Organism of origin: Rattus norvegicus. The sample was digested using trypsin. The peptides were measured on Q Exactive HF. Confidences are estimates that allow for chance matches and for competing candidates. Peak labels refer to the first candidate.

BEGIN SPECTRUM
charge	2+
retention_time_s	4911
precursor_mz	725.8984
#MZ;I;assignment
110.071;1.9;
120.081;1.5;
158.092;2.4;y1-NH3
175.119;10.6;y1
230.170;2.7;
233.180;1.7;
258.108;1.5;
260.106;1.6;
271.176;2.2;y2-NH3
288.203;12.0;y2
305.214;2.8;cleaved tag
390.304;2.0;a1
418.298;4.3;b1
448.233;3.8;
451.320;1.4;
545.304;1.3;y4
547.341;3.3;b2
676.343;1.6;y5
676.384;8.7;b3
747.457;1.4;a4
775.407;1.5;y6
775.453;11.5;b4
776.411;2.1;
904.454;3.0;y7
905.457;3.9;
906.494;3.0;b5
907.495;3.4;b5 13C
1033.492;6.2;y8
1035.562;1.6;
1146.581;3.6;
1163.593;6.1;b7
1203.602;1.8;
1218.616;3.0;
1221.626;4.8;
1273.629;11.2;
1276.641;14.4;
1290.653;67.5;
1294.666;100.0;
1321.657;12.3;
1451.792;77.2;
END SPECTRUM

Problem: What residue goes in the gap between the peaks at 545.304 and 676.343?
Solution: Observed difference: 131.039. Matching residue: methionine (M). Residue mass: 131.040.

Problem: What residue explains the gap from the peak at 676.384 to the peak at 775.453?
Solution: The gap amounts to 99.069; the matching residue is valine (V) at residue mass 99.068.

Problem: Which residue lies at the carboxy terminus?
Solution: Arginine, i.e. R.

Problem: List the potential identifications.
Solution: (tmtpro)-LEEVMQELR, 99%

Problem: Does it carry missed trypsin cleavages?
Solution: The peptide contains none.

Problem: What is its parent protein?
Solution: Coronin (Coro1b, G3V940), residues 455 to 463.